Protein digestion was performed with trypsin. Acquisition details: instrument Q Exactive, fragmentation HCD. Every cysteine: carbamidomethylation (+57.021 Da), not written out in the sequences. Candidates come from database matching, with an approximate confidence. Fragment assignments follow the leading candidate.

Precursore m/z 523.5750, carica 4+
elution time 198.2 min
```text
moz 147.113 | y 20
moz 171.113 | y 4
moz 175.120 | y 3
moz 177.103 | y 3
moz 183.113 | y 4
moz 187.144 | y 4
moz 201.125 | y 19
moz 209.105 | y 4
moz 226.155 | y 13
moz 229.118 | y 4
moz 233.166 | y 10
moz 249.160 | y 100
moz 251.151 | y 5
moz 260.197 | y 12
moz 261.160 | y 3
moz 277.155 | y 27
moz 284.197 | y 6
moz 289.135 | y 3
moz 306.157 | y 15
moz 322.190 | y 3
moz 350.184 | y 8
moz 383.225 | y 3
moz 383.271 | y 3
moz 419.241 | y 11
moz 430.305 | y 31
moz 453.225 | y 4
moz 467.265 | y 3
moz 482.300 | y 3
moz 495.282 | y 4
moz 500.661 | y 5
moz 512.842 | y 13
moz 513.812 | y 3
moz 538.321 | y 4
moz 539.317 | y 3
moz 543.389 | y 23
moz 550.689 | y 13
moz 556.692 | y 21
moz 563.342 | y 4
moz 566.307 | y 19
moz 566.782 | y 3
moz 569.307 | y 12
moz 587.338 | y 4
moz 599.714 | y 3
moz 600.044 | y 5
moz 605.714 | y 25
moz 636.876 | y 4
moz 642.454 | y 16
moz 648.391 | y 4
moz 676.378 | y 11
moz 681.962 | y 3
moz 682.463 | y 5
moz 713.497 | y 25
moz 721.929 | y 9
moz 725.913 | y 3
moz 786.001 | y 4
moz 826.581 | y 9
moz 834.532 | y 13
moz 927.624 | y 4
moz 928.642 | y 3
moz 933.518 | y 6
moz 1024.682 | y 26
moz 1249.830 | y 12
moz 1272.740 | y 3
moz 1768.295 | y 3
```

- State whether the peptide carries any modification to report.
  The answer is no.

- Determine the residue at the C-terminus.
  Lysine [K].

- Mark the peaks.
  147.113 y1 | 171.113 internal AV | 187.144 y3²⁺ | 209.105 internal AH | 226.155 internal PK | 233.166 internal IF-CO | 249.160 a2 | 251.151 internal HL | 260.197 y2 | 261.160 internal IF | 277.155 b2 | 284.197 internal LAV | 306.157 internal PAH | 322.190 internal AHL | 419.241 internal PAHL | 430.305 y4 | 453.225 internal FPAH | 482.300 internal PTLAV | 500.661 y14³⁺ | 512.842 y10²⁺ | 543.389 y5 | 556.692 y16³⁺ | 605.714 y17³⁺ | 642.454 y6 | 681.962 y13²⁺ | 682.463 y13²⁺+i | 713.497 y7 | 786.001 y15²⁺ | 826.581 y8 | 834.532 y16²⁺ | 927.624 y9 | 1024.682 y10 | 1249.830 y12

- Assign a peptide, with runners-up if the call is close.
  YIFPAHLPKPTLAVIGLIK (0.99)